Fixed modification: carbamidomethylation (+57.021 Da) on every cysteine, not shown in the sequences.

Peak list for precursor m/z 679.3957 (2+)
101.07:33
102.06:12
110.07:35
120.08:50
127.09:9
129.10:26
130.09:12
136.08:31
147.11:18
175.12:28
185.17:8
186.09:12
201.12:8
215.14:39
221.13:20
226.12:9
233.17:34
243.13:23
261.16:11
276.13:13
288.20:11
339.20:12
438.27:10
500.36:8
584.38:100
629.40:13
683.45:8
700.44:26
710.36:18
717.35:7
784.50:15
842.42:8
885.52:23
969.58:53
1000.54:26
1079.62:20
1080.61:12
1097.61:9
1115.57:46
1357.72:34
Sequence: IFQGQTVPQIVK
Match probability: 0.99
Runners-up: nothing close
Error: +0.2 ppm
Share of listed intensity explained: 47%
Backbone bonds with an ion: 6 of 11
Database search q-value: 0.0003
Observed mass: 1356.777 Da
Residues whose order the peaks leave open: I1-F2, G4-Q5, P8-V11
Fragment assignments: 584.38: y5, 969.58: y9, 120.08: Imm-F, 233.17: a2, 101.07: Imm-Q, 129.10: y1-H2O, 1079.62: y10-H2O, 147.11: y1, 784.50: y7, 130.09: y1-NH3, 339.20: PQI internal, 1080.61: y10-NH3, 261.16: b2, 438.27: VPQI internal, 683.45: y6

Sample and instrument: The biological material was derived from Enterobacter cloacae. Experimental condition: strain: ATCC 23355; material: cell lysate; extract: streptavidin enrichment of click-labelled proteins. Proteins were digested with trypsin. The instrument was Q Exactive Plus. Fragment peaks have been charge-reduced to 1+ wherever their charge could be determined.